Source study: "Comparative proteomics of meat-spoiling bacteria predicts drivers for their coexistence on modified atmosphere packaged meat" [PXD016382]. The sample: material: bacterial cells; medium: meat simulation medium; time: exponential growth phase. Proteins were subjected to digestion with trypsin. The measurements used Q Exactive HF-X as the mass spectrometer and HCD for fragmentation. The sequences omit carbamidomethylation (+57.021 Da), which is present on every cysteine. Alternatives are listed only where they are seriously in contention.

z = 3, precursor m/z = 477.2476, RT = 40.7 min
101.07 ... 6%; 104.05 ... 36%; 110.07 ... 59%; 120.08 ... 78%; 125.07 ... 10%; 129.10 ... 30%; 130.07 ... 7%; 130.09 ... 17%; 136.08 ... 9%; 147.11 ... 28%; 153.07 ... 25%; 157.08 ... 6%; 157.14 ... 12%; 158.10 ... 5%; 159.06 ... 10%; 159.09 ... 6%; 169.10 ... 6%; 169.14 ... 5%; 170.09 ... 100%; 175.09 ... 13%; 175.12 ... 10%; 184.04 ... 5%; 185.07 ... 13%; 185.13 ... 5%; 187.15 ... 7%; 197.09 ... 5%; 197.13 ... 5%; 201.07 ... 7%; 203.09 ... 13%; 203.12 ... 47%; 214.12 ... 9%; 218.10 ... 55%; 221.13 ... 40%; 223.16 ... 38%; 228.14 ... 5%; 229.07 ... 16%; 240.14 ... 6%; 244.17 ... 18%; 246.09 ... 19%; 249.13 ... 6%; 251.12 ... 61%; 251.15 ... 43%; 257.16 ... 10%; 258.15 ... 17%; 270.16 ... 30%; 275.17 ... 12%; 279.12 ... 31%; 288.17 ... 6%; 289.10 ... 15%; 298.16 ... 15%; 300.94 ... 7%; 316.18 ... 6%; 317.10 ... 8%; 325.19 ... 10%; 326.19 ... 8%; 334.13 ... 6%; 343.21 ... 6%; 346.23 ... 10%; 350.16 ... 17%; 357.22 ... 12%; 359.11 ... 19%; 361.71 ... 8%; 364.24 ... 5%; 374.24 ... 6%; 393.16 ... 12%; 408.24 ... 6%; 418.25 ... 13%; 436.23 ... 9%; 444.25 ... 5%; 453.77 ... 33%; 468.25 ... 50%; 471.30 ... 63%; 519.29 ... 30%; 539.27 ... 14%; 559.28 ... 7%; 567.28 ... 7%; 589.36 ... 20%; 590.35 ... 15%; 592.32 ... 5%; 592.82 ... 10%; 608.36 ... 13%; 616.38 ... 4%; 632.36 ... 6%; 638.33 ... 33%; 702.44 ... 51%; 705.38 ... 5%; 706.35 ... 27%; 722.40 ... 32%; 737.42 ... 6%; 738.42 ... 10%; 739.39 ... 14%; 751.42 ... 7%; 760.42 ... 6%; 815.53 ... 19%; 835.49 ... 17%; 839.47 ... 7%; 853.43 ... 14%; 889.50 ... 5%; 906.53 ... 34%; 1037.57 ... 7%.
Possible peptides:
1. NMFMAINHPVQK, firm, 99%
Molecular formula: C63H100N18O16S2
Matched intensity: 40%
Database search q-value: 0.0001
Order not shown by the fragments: N1-M2
Peak annotations:
ion	m/z
imm. Q	101.07
imm. M	104.05
imm. H	110.07
imm. F	120.08
y1-H2O	129.10
y1-NH3	130.09
y1	147.11
a2	218.10
b2-NH3	229.07
b2	246.09
y2-H2O	257.16
y2-NH3	258.15
y2	275.17
int. MAI	316.18
int. PVQ	325.19
int. FMA	350.16
y6++	361.71
y3	374.24
b3	393.16
y7++	418.25
int. AINH	436.23
y8++	453.77
y4	471.30
y9++	519.29
y10++	592.82
y5	608.36
y6-NH3	705.38
y6	722.40
y7	835.49
y8-NH3	889.50
y8	906.53
y9	1037.57
Likely co-fragmented peptide: HLIFVPAR/2 at m/z 476.80, with y1 175.12, b2 251.15, y3 343.21, b3 364.24, y5 589.36, y6 702.44, y7 815.53